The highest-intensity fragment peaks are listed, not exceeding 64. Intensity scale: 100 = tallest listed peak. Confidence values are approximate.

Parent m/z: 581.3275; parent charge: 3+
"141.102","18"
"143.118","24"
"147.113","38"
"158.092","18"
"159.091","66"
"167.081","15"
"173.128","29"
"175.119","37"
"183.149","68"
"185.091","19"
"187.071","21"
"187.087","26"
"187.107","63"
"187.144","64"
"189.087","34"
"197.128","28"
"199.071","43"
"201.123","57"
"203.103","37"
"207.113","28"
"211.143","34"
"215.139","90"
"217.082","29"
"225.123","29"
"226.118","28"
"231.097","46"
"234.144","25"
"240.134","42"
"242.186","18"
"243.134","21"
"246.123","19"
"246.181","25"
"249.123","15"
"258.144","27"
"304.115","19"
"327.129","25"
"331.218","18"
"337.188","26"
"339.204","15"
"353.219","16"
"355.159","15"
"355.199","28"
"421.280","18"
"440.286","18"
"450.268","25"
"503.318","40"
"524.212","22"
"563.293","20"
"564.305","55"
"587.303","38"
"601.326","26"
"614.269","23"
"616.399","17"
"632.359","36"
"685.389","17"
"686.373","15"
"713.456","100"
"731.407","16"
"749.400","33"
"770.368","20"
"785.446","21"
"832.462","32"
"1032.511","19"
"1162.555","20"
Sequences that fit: {"IKDSLQDTQPIGSLVK": "90%"}
Chemical formula: C76H132N20O26; Calculated mass: 1740.9622 Da; Mass error: -0.9 ppm; Intensity explained: 18%; Bond coverage: 7 of 15; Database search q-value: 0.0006; Protein match: RNA cytidine acetyltransferase (NAT10, A0A175W1I7); Location: 239-254; Taxon: Madurella mycetomatis; Neutral mass: 1740.961 Da; Order taken from the database: I1-K2, D3-Q6, D7-Q9, G12-L14
Peak labels:
"141.102","18" (?)
"143.118","24" (?)
"147.113","38" (y1)
"158.092","18" (?)
"159.091","66" (?)
"167.081","15" (?)
"173.128","29" (?)
"175.119","37" (?)
"183.149","68" (?)
"185.091","19" (?)
"187.071","21" (?)
"187.087","26" (?)
"187.107","63" (?)
"187.144","64" (?)
"189.087","34" (?)
"197.128","28" (?)
"199.071","43" (?)
"201.123","57" (?)
"203.103","37" (?)
"207.113","28" (?)
"211.143","34" (?)
"215.139","90" (y4-NH3^2+)
"217.082","29" (?)
"225.123","29" (?)
"226.118","28" (?)
"231.097","46" (?)
"234.144","25" (?)
"240.134","42" (?)
"242.186","18" (b2)
"243.134","21" (?)
"246.123","19" (?)
"246.181","25" (y2)
"249.123","15" (?)
"258.144","27" (?)
"304.115","19" (?)
"327.129","25" (?)
"331.218","18" (?)
"337.188","26" (?)
"339.204","15" (b3-H2O)
"353.219","16" (?)
"355.159","15" (?)
"355.199","28" (?)
"421.280","18" (?)
"440.286","18" (?)
"450.268","25" (?)
"503.318","40" (y5)
"524.212","22" (?)
"563.293","20" (?)
"564.305","55" (?)
"587.303","38" (?)
"601.326","26" (?)
"614.269","23" (?)
"616.399","17" (y6)
"632.359","36" (?)
"685.389","17" (b6)
"686.373","15" (?)
"713.456","100" (y7)
"731.407","16" (?)
"749.400","33" (?)
"770.368","20" (?)
"785.446","21" (?)
"832.462","32" (?)
"1032.511","19" (?)
"1162.555","20" (?)

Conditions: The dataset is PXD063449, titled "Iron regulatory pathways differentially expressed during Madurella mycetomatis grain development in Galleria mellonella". Sample organism: Madurella mycetomatis. Recorded for this sample: strain: MM55; material: mycelia; treatment: iron limitation; time: 7 days; medium: iron-deplete yeast nitrogen base with glucose and glutamine, pH 6.5; extract: SDS lysate, FASP tryptic digest. Proteins were proteolysed with trypsin. Tandem mass spectra were obtained on Q Exactive by means of HCD fragmentation.